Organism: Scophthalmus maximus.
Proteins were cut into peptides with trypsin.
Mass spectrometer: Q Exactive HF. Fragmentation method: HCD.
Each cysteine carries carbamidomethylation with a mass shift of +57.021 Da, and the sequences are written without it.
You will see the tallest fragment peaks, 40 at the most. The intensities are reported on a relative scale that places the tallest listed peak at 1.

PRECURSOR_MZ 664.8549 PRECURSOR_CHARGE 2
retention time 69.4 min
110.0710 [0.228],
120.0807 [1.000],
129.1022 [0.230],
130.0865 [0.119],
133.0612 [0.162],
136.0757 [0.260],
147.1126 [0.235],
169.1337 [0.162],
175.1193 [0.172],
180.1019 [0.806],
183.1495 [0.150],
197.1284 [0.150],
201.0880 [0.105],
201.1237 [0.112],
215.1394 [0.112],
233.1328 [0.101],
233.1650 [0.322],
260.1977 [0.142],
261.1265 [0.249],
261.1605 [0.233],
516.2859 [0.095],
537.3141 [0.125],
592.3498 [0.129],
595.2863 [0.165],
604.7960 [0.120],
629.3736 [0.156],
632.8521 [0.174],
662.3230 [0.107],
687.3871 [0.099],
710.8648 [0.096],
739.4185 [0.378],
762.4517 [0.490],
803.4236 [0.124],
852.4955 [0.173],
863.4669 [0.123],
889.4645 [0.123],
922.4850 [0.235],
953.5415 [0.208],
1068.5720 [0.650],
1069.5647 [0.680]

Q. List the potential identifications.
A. LM[Oxidation]DTIFNAFLK (90%)

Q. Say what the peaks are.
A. 147.1126 -> y1, 260.1977 -> y2, 592.3498 -> y5, 739.4185 -> y6, 852.4955 -> y7, 953.5415 -> y8, 1068.5720 -> y9, 261.1265 -> b2, 129.1022 -> y1-H2O, 130.0865 -> y1-NH3, 197.1284 -> b2-CH4SO, 233.1328 -> a2, 632.8521 -> p-CH4SO²⁺, 120.0807 -> Imm-F
Looks chimeric with: THNLEPYFESFINNLR [z=3] - 175.1193 -> y1, 516.2859 -> y4, 595.2863 -> b5, 629.3736 -> y5, 863.4669 -> y7